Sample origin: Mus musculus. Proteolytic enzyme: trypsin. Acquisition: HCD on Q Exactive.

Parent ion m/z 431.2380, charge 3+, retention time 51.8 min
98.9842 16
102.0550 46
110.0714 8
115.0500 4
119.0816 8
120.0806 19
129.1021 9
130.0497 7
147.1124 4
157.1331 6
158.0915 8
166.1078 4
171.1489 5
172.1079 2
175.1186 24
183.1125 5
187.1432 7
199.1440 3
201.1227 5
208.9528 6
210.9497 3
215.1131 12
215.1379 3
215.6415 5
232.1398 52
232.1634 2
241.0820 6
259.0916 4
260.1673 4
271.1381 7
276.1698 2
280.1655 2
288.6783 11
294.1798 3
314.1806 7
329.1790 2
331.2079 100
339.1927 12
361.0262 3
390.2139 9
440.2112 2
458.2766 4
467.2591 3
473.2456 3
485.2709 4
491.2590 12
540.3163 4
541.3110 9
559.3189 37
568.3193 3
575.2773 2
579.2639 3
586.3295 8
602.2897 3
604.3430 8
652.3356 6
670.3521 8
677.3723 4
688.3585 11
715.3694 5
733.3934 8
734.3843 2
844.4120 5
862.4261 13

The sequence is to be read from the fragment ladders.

With a charge of 3+, the precursor at m/z 431.2380 amounts to 1290.692 Da as a neutral molecule.

Beginning at water plus a proton (19.018), read the y ions from the C-terminus:
y1 175.1186: +156.1008 = R
y2 232.1398: +57.0212 = G
y3 331.2079: +99.0681 = V
y5 559.3189: +228.1110 = a gap (could be D + L/I, or E + V, or M + P, in either order)
y6 688.3585: +129.0396 = E
How far from the last y ion to MH+? 603.34 = unidentified residues

Series: b; read from: N-terminus; start: a proton (1.007):
b(n) 390.2139: +389.2066 = unidentified residues
b(n) 491.2590: +101.0451 = T
b(n) 604.3430: +113.0840 = L/I
b(n) 733.3934: +129.0504 = E
b(n) 862.4261: +129.0327 = E

Joining the ladders at b 862.4261 and y 331.2079: 99.07 = V

So far the sequence reads {389.2066}TLEEVVGR, with masses in place of the unread parts. L stands for leucine or isoleucine, which have the same mass.

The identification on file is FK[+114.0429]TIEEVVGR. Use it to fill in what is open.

389.2066 Da is FK[+114.0429], whose residues add up to 389.206.
Peptide mass: 1290.693 Da (calculated).

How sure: 99%
Explained peaks: 102.0550 = imm(E) | 120.0806 = imm(F) | 158.0915 = y1-NH3 | 166.1078 = y3(2+) | 171.1489 = internal VV-CO | 175.1186 = y1 | 187.1432 = internal TI-CO | 199.1440 = internal VV | 215.1131 = y2-NH3 | 215.1379 = internal TI | 215.6415 = y4(2+) | 232.1398 = y2 | 241.0820 = internal EE-H2O | 259.0916 = internal EE | 280.1655 = y5(2+) | 314.1806 = y3-NH3 | 331.2079 = y3 | 390.2139 = b2 | 473.2456 = b3-H2O | 491.2590 = b3 | 541.3110 = y5-H2O | 559.3189 = y5 | 586.3295 = b4-H2O | 604.3430 = b4 | 670.3521 = y6-H2O | 688.3585 = y6 | 715.3694 = b5-H2O | 733.3934 = b5 | 844.4120 = b6-H2O | 862.4261 = b6